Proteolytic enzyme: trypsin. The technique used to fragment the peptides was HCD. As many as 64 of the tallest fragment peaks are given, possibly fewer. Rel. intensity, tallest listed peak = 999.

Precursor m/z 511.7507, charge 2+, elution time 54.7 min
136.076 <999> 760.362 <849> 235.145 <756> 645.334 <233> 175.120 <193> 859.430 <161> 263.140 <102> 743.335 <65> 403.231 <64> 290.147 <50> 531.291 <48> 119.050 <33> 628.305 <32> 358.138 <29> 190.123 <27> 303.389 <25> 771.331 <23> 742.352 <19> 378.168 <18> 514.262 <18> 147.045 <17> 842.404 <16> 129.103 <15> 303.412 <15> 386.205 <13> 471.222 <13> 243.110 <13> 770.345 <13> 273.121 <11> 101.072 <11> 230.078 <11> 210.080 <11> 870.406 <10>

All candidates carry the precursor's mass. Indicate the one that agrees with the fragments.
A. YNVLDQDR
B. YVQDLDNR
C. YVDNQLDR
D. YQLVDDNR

Choice C (YVDNQLDR). b and y ions matched: 3 for A, 4 for B, 9 for C and 2 for D.

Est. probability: 0.99
Annotated peaks:
- 101.072: Q immonium
- 136.076: Y immonium
- 175.120: y1
- 230.078: int(DN)
- 235.145: a2
- 243.110: int(NQ)
- 263.140: b2
- 273.121: y2-NH3
- 290.147: y2
- 358.138: int(DNQ)
- 378.168: b3
- 386.205: y3-NH3
- 403.231: y3
- 471.222: int(DNQL)
- 514.262: y4-NH3
- 531.291: y4
- 628.305: y5-NH3
- 645.334: y5
- 742.352: y6-H2O
- 743.335: y6-NH3
- 760.362: y6
- 842.404: y7-NH3
- 859.430: y7